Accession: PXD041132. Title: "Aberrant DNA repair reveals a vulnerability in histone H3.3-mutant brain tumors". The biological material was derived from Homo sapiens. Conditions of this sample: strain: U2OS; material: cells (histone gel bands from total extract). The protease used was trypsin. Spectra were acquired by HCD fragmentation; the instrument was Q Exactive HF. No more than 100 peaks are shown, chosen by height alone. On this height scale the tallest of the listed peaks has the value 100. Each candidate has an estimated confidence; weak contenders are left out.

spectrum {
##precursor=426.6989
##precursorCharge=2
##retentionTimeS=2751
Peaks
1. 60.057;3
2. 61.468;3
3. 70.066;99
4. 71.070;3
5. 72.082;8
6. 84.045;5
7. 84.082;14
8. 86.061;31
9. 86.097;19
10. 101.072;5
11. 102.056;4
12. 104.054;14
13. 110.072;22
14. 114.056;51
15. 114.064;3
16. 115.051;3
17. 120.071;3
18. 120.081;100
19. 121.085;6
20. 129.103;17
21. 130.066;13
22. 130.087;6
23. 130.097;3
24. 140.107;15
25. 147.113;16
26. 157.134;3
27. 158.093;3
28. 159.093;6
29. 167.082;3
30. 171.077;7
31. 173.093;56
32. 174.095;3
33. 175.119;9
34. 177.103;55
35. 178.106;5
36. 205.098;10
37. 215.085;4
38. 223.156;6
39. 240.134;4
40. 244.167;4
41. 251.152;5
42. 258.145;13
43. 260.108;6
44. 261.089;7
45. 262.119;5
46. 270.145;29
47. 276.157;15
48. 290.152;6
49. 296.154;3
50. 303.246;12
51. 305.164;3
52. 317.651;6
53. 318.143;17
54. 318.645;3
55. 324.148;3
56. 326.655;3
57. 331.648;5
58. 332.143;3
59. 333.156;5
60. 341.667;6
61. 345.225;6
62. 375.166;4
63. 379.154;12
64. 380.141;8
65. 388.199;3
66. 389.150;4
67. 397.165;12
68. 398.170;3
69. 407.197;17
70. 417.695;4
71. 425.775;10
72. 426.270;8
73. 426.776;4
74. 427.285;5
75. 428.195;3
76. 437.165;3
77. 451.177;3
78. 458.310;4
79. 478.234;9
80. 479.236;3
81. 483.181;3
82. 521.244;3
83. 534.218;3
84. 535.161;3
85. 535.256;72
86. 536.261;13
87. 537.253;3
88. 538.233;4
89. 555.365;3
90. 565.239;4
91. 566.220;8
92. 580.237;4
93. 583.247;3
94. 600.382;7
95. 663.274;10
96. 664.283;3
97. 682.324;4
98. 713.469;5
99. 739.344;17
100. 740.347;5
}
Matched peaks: y1 = 147.113; y2 = 276.157; y3 = 407.197; y4 = 478.234; y5 = 535.256; y6 = 682.324; y6++ = 341.667; y7 = 739.344; b1 = 114.056; b2 = 171.077; b3 = 318.143; b4 = 375.166; y1-H2O = 129.103; y1-NH3 = 130.087; y2-H2O = 258.145; y6-NH3++ = 333.156; a1 = 86.061; a3 = 290.152; prec-H2O++ = 417.695; int. GAM = 260.108; int. GFG = 262.119; int. GAME = 389.150; E-H2O immonium = 84.045; K-NH3 immonium = 84.082; E immonium = 102.056; M immonium = 104.054; F immonium = 120.081; F immonium 13C = 121.085; y4 13C = 479.236; y5 13C = 536.261; y7 13C = 740.347
Possible identities:
- [Acetyl]-AGFGAMEK - secure
PTMs: acetylation on the N-terminus; Elemental formula: C37H57N9O12S; Calculated monoisotopic mass: 851.3847 Da; Error: -1.7 ppm; Share of listed intensity explained: 45%; Bond coverage: 7 of 7; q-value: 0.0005; Precursor neutral mass: 851.383 Da